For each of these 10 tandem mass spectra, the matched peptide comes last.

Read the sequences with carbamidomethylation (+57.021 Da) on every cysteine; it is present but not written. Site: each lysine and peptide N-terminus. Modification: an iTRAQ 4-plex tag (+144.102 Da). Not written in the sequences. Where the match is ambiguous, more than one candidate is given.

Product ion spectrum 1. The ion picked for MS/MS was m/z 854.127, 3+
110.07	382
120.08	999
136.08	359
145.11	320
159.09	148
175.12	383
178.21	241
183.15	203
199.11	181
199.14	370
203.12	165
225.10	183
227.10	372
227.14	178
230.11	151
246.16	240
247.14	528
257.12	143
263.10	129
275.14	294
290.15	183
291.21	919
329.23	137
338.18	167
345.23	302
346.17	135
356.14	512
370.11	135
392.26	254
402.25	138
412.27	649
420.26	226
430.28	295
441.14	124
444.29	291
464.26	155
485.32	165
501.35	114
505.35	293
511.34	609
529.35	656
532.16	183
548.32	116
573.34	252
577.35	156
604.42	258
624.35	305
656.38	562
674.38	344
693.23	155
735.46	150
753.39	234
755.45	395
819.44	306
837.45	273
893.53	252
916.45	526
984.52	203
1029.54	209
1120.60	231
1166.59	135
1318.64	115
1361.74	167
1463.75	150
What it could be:
  TVVETYFIPISHLYEGFEK (99%)
Matched intensity: 47%
Organism: Mus musculus
Fragment ions:
- 110.07: H immonium
- 120.08: F immonium
- 136.08: Y immonium
- 145.11: cleaved tag
- 199.14: VV internal
- 225.10: SH internal
- 246.16: b1
- 291.21: y1
- 338.18: ISH internal
- 345.23: b2
- 402.25: y2-H2O
- 420.26: y2
- 444.29: b3
- 548.32: PISHL internal
- 573.34: b4
- 624.35: y4
- 656.38: b5-H2O
- 674.38: b5
- 753.39: y5
- 819.44: b6-H2O
- 837.45: b6
- 916.45: y6
- 984.52: b7
- 1029.54: y7
- 1166.59: y8
- 1463.75: y11

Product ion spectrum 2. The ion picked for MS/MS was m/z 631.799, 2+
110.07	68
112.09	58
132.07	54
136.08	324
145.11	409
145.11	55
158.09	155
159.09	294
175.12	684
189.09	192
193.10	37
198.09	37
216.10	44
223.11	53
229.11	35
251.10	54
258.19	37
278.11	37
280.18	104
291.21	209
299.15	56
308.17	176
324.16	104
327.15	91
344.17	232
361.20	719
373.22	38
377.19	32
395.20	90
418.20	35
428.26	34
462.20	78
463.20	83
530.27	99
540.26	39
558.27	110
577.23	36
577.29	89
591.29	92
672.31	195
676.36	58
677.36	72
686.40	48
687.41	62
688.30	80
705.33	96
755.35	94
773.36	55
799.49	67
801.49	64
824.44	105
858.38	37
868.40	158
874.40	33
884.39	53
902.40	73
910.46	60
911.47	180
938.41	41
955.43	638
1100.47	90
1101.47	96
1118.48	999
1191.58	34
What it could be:
  YSYNTEWR (99%)
Matched intensity: 62%
Organism: Mus musculus
Fragment ions:
- 112.09: R-NH3 immonium
- 136.08: Y immonium
- 145.11: cleaved tag
- 158.09: y1-NH3
- 159.09: W immonium
- 175.12: y1
- 198.09: NT-H2O internal
- 216.10: NT internal
- 223.11: SY-CO internal
- 251.10: SY internal
- 278.11: YN internal
- 280.18: a1
- 308.17: b1
- 344.17: y2-NH3
- 361.20: y2
- 377.19: b2-H2O
- 395.20: b2
- 530.27: a3
- 540.26: b3-H2O
- 558.27: b3
- 591.29: y4
- 672.31: b4
- 688.30: y5-NH3
- 705.33: y5
- 755.35: b5-H2O
- 773.36: b5
- 868.40: y6
- 874.40: a6
- 884.39: b6-H2O
- 902.40: b6
- 938.41: y7-NH3
- 955.43: y7

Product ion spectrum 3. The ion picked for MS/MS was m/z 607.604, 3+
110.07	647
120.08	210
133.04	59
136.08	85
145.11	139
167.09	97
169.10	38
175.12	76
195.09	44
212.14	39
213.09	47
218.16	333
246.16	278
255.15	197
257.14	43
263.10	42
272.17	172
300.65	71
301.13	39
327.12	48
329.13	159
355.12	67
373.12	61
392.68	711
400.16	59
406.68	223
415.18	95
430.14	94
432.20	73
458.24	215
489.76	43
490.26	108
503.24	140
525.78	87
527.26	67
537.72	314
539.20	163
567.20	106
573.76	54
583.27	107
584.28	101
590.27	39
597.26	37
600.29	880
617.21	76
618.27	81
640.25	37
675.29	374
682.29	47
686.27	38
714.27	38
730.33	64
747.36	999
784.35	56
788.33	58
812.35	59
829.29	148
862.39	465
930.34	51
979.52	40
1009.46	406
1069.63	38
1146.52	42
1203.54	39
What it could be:
  TPDCGHFDFPACPR (99%)
Matched intensity: 80%
Organism: Mus musculus
Fragment ions:
- 110.07: H immonium
- 120.08: F immonium
- 133.04: C(cam) immonium
- 145.11: cleaved tag
- 167.09: GH-CO internal
- 169.10: PA internal
- 175.12: y1
- 195.09: GH internal
- 213.09: PD internal
- 218.16: a1
- 246.16: b1
- 255.15: y2-NH3
- 263.10: FD internal
- 272.17: y2
- 300.65: y5++
- 329.13: PAC internal
- 355.12: CGH internal
- 373.12: PDC internal
- 400.16: HFD internal
- 406.68: b6++
- 415.18: y3-NH3
- 430.14: PDCG internal
- 432.20: y3
- 458.24: b3
- 503.24: y4
- 537.72: b8++
- 567.20: PDCGH internal
- 573.76: y9++
- 583.27: y5-NH3
- 590.27: a4
- 600.29: y5
- 618.27: b4
- 675.29: b5
- 682.29: y11++
- 714.27: PDCGHF internal
- 730.33: y6-NH3
- 747.36: y6
- 784.35: a6
- 788.33: y13++
- 812.35: b6
- 862.39: y7
- 1009.46: y8
- 1146.52: y9
- 1203.54: y10

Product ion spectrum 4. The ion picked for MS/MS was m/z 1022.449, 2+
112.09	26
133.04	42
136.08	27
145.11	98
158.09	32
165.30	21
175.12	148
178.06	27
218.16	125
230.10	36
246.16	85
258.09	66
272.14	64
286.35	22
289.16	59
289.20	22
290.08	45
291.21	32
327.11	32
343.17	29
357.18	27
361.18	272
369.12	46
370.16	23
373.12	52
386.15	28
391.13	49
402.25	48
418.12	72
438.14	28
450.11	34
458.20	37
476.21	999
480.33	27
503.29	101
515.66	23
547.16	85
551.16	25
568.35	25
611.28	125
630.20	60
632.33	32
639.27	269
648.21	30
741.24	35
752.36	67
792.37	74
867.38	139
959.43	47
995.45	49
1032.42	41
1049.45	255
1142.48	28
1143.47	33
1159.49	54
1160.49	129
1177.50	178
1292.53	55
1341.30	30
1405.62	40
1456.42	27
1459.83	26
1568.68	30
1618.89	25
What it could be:
  TDDYLDQPCCETINR (99%)
Matched intensity: 87%
Organism: Mus musculus
Fragment ions:
- 112.09: R-NH3 immonium
- 133.04: C(cam) immonium
- 136.08: Y immonium
- 145.11: cleaved tag
- 158.09: y1-NH3
- 175.12: y1
- 218.16: a1
- 230.10: PC-CO internal
- 246.16: b1
- 258.09: PC internal
- 272.14: y2-NH3
- 289.16: y2
- 290.08: CE internal
- 343.17: b2-H2O
- 357.18: LDQ internal
- 361.18: b2
- 373.12: CET-H2O internal
- 386.15: QPC internal
- 391.13: CET internal
- 402.25: y3
- 418.12: PCC internal
- 450.11: CCE internal
- 458.20: b3-H2O
- 476.21: b3
- 503.29: y4
- 547.16: PCCE internal
- 551.16: CCET internal
- 611.28: a4
- 632.33: y5
- 639.27: b4
- 648.21: PCCET internal
- 752.36: b5
- 792.37: y6
- 867.38: b6
- 995.45: b7
- 1032.42: y8-NH3
- 1049.45: y8
- 1159.49: y9-H2O
- 1160.49: y9-NH3
- 1177.50: y9
- 1292.53: y10
- 1405.62: y11
- 1568.68: y12

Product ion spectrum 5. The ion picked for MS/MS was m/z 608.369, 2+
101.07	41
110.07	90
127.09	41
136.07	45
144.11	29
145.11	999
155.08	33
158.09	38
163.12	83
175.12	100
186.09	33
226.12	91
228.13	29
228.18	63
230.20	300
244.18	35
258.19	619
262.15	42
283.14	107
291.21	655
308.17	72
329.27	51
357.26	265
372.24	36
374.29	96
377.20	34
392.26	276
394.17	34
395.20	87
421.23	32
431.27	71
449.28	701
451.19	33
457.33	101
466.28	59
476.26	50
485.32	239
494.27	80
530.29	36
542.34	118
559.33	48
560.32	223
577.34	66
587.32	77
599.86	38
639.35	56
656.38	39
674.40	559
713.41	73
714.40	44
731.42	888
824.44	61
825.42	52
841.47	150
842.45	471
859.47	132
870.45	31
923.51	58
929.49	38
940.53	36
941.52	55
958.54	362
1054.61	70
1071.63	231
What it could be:
  IVQGPQGTK (99%)
Matched intensity: 81%
Organism: Mus musculus
Fragment ions:
- 101.07: Q immonium
- 127.09: GP-CO internal
- 145.11: cleaved tag
- 155.08: GP internal
- 158.09: QG-CO internal
- 186.09: QG internal
- 226.12: PQ internal
- 228.13: VQ internal
- 230.20: a1
- 258.19: b1
- 283.14: QGP internal
- 291.21: y1
- 329.27: a2
- 357.26: b2
- 392.26: y2
- 421.23: y7-H2O++
- 431.27: y3-H2O
- 449.28: y3
- 457.33: a3
- 485.32: b3
- 542.34: b4
- 559.33: y4-H2O
- 560.32: y4-NH3
- 577.34: y4
- 599.86: precursor-NH3++
- 656.38: y5-H2O
- 674.40: y5
- 713.41: y6-H2O
- 731.42: y6
- 841.47: y7-H2O
- 842.45: y7-NH3
- 859.47: y7
- 940.53: y8-H2O
- 941.52: y8-NH3
- 958.54: y8

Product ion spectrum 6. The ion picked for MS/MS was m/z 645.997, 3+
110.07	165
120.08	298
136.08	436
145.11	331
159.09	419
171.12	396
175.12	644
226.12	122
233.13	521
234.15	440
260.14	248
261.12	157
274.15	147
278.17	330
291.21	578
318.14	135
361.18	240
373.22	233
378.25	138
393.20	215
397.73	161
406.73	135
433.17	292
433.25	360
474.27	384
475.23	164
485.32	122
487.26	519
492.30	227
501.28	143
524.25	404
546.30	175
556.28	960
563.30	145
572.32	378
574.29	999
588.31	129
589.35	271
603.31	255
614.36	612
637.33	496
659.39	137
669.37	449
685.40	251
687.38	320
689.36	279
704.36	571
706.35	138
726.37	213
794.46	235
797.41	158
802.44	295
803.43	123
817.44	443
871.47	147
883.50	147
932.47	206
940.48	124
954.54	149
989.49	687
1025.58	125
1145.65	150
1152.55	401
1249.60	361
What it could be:
  DLNSLPYGDLTEIGER (99%)
Matched intensity: 51%
Organism: Mus musculus
Fragment ions:
- 136.08: Y immonium
- 145.11: cleaved tag
- 175.12: y1
- 233.13: PY-CO internal
- 260.14: b1
- 261.12: PY internal
- 318.14: PYG internal
- 361.18: y3
- 373.22: b2
- 433.17: PYGD internal
- 474.27: y4
- 487.26: b3
- 546.30: a4
- 556.28: b4-H2O
- 574.29: b4
- 603.31: y5
- 659.39: a5
- 669.37: b5-H2O
- 687.38: b5
- 704.36: y6
- 817.44: y7
- 932.47: y8
- 989.49: y9
- 1152.55: y10
- 1249.60: y11

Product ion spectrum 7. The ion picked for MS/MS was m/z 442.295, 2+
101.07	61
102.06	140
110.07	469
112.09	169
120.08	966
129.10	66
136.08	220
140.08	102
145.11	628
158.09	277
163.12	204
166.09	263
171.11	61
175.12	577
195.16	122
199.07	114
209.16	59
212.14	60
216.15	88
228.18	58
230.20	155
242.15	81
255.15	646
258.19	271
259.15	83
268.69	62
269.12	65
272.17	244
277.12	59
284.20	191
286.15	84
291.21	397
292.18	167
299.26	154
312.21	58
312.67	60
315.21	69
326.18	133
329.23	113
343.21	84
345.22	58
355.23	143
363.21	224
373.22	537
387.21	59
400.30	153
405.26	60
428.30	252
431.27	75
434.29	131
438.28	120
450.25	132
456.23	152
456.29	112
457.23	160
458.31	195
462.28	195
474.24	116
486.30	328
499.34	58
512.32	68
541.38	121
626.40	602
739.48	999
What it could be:
  LGLLAPR (99%)
Matched intensity: 38%
Organism: Mus musculus
Fragment ions:
- 112.09: R-NH3 immonium
- 145.11: cleaved tag
- 158.09: y1-NH3
- 175.12: y1
- 230.20: a1
- 255.15: y2-NH3
- 258.19: b1
- 272.17: y2
- 284.20: GLL internal
- 315.21: b2
- 326.18: y3-NH3
- 343.21: y3
- 355.23: GLLA internal
- 400.30: a3
- 428.30: b3
- 438.28: y4-H2O
- 456.29: y4
- 541.38: b4
- 626.40: y6

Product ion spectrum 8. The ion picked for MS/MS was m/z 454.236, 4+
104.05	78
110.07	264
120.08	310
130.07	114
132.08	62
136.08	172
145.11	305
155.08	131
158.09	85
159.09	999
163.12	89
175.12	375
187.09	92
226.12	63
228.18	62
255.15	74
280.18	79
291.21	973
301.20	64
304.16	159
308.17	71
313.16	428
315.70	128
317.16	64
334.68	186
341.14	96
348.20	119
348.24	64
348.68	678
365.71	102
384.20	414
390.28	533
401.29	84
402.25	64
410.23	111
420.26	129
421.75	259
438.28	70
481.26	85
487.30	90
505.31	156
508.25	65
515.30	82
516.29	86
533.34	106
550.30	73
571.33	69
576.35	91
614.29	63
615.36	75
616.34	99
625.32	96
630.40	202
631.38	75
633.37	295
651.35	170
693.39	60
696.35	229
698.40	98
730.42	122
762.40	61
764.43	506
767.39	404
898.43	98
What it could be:
  AGHASGAAMWPGADVK (99%)
Matched intensity: 61%
Organism: Mus musculus
Fragment ions:
- 104.05: M immonium
- 110.07: H immonium
- 145.11: cleaved tag
- 155.08: PG internal
- 159.09: W immonium
- 226.12: PGA internal
- 291.21: y1
- 304.16: b6-H2O++
- 313.16: b6++
- 341.14: PGAD internal
- 348.68: b7++
- 365.71: y6++
- 384.20: b8++
- 390.28: y2
- 410.23: b3
- 481.26: b4
- 487.30: y3-H2O
- 505.31: y3
- 576.35: y4
- 615.36: y5-H2O
- 616.34: y5-NH3
- 625.32: b6
- 633.37: y5
- 696.35: b7
- 730.42: y6
- 767.39: b8
- 898.43: b9

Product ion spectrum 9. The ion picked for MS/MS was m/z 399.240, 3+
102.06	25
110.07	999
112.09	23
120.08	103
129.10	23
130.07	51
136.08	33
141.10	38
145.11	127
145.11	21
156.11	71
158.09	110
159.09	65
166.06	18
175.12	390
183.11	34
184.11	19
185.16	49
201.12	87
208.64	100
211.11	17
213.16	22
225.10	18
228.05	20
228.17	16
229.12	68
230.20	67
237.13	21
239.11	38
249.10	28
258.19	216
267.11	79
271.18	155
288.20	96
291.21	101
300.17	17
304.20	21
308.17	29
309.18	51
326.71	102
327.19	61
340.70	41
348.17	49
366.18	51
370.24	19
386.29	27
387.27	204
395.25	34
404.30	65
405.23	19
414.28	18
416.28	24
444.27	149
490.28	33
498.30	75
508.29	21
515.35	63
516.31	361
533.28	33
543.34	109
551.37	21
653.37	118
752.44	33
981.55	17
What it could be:
  LWVHEVLR (99%)
Matched intensity: 78%
Fragment ions:
- 102.06: E immonium
- 110.07: H immonium
- 112.09: R-NH3 immonium
- 145.11: cleaved tag
- 158.09: y1-NH3
- 159.09: W immonium
- 175.12: y1
- 185.16: VL-CO internal
- 201.12: EV-CO internal
- 211.11: EV-H2O internal
- 213.16: VL internal
- 229.12: EV internal
- 230.20: a1
- 237.13: VH internal
- 239.11: HE-CO internal
- 249.10: HE-H2O internal
- 258.19: b1
- 267.11: HE internal
- 271.18: y2-NH3
- 288.20: y2
- 327.19: y5++
- 340.70: b4++
- 348.17: VHE-H2O internal
- 366.18: VHE internal
- 370.24: y3-NH3
- 387.27: y3
- 405.23: b5++
- 416.28: a2
- 444.27: b2
- 498.30: y4-H2O
- 515.35: a3
- 516.31: y4
- 543.34: b3
- 653.37: y5
- 752.44: y6

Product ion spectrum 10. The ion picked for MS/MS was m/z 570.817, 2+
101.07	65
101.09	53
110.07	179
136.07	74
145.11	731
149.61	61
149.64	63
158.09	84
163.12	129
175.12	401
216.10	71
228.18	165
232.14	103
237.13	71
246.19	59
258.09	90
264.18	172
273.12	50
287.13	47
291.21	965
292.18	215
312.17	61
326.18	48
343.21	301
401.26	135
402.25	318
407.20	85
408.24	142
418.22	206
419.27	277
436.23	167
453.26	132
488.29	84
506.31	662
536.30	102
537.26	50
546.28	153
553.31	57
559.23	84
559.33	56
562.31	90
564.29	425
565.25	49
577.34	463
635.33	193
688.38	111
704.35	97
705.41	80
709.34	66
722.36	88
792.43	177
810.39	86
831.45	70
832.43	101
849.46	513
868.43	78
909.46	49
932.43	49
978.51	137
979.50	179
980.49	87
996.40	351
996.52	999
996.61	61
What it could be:
  FGSQASQK (99%)
Matched intensity: 60%
Organism: Mus musculus
Fragment ions:
- 101.07: Q immonium
- 145.11: cleaved tag
- 216.10: SQ internal
- 264.18: a1
- 273.12: GSQ internal
- 287.13: SQA internal
- 291.21: y1
- 292.18: b1
- 401.26: y2-H2O
- 402.25: y2-NH3
- 408.24: a3
- 418.22: b3-H2O
- 419.27: y2
- 436.23: b3
- 488.29: y3-H2O
- 506.31: y3
- 536.30: a4
- 546.28: b4-H2O
- 559.33: y4-H2O
- 562.31: precursor-NH3++
- 564.29: b4
- 577.34: y4
- 635.33: b5
- 688.38: y5-NH3
- 704.35: b6-H2O
- 722.36: b6
- 792.43: y6
- 831.45: y7-H2O
- 832.43: y7-NH3
- 849.46: y7

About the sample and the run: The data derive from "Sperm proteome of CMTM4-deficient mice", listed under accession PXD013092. Taxonomy: Mus musculus. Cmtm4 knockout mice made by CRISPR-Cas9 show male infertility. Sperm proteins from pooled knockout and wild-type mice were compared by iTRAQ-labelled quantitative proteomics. Conditions of this sample: material: sperm; itraq mix: Cmtm4 knockout and wild type. Digest: trypsin. MS/MS acquired on Q Exactive.